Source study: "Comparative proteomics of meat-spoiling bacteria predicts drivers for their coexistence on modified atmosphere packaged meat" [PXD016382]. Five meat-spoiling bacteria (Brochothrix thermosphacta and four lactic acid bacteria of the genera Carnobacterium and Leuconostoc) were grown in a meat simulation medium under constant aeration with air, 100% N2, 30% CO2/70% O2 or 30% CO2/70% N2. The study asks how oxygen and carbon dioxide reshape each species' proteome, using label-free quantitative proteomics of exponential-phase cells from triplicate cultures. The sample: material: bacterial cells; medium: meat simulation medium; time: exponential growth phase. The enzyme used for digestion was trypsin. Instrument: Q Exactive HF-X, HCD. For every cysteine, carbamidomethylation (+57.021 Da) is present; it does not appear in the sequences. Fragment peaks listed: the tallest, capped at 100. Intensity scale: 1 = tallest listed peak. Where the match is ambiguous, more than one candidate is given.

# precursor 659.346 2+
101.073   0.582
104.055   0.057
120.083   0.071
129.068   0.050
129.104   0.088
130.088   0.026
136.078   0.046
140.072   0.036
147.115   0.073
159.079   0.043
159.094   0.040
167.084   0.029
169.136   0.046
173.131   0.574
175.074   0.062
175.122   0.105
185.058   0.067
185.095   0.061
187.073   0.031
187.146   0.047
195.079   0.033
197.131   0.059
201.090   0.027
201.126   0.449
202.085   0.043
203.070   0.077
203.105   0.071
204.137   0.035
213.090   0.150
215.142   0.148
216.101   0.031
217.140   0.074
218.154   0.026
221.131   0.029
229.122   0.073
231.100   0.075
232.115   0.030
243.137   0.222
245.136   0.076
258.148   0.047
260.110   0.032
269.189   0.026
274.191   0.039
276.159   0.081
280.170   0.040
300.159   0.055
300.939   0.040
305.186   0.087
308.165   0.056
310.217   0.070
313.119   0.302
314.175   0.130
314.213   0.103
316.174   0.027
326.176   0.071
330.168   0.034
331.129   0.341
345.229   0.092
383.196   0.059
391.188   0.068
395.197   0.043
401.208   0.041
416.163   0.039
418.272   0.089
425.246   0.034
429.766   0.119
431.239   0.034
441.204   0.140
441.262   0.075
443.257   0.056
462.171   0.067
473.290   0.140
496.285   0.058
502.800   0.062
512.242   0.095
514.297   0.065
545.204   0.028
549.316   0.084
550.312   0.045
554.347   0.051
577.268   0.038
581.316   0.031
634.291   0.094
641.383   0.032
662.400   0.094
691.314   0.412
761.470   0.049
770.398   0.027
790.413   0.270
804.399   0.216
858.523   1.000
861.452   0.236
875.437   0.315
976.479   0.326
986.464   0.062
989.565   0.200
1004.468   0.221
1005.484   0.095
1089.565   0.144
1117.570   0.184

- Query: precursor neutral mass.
  The m/z less the proton mass (1.00728), all multiplied by 2, is 1316.677 Da.

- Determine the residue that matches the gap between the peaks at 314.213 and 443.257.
  The spacing of 129.044 matches glutamate (E), whose residue mass is 129.043.

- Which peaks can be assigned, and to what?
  {"129.104": "y1-18", "130.088": "y1-17", "147.115": "y1", "159.094": "immonium W", "173.131": "a2", "201.126": "b2", "258.148": "y2-18", "276.159": "y2", "314.175": "int(IEA)", "314.213": "b3", "391.188": "y3", "416.163": "int(GGWD)", "425.246": "b4-18", "443.257": "b4", "496.285": "b5-18", "514.297": "b5", "577.268": "y4", "634.291": "y5", "691.314": "y6", "804.399": "y7", "875.437": "y8", "986.464": "y9-18", "1117.570": "y10"}

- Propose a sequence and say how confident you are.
  1. SIIEAIGGWDEK 0.99
Another precursor seems to contribute: ETLDAMWQAVR, 2+, precursor 660.34. Ions: y1 175.122, b2 231.100, y2 274.191, y3 345.229, y4 473.290, y6 790.413, y7 861.452, y8 976.479, y9 1089.565